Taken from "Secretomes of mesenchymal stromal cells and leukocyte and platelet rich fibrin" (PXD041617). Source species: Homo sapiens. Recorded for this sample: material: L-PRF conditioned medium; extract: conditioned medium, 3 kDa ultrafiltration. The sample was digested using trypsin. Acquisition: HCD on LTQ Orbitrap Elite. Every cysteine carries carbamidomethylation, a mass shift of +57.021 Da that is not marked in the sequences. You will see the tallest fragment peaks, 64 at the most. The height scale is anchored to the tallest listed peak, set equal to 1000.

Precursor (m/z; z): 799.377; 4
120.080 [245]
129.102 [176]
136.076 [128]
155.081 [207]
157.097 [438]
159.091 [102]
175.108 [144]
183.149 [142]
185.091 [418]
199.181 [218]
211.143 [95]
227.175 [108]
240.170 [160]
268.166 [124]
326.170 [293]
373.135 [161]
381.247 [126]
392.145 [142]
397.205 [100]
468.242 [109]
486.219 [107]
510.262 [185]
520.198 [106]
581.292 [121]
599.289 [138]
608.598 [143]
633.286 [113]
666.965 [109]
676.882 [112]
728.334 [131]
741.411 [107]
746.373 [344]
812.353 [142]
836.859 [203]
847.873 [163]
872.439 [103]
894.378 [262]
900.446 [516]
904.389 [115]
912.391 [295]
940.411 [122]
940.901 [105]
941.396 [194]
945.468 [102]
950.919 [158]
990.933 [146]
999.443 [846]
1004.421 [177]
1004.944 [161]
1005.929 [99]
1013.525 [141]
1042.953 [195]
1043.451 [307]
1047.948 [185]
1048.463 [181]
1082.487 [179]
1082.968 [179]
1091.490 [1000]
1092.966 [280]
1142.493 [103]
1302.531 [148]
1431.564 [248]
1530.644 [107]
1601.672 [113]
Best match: LLQDEFPGIPSPLDAAVECHRGECQAEGV (firm)
Elemental formula: C136H212N38O47S2
Calculated monoisotopic mass: 3193.4808 Da
Share of listed intensity explained: 66%
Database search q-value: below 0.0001
Species: Homo sapiens
Neutral mass: 3193.479 Da
Residues the ladder does not order: Q3-F6, P7-G8, H20-E27, G28-V29
Peak identities: y20++ at 1091.490 | y18++ at 999.443 | b8 at 900.446 | y2-H2O at 157.097 | PS internal at 185.091 | b6 at 746.373 | y19++ iso1 at 1043.451 | PLD internal at 326.170 | y16++ at 894.378 | y12 at 1431.564 | F immonium at 120.080 | a2 at 199.181 | PG internal at 155.081 | y15++ at 836.859 | y19++ at 1042.953 | y20-H2O++ at 1082.487 | y20-NH3++ at 1082.968 | QDE internal at 373.135 | y17++ at 950.919 | y11 at 1302.531 | y18-NH3++ at 990.933 | y2 at 175.108 | IP-CO internal at 183.149 | DEF internal at 392.145 | b9 at 1013.525 | PGI internal at 268.166 | b5-H2O at 581.292 | y14 at 1601.672 | PLDAA internal at 468.242 | b2 at 227.175 | y5-NH3 at 486.219 | y13 at 1530.644 | y10 at 1142.493 | PLDA internal at 397.205 | IP internal at 211.143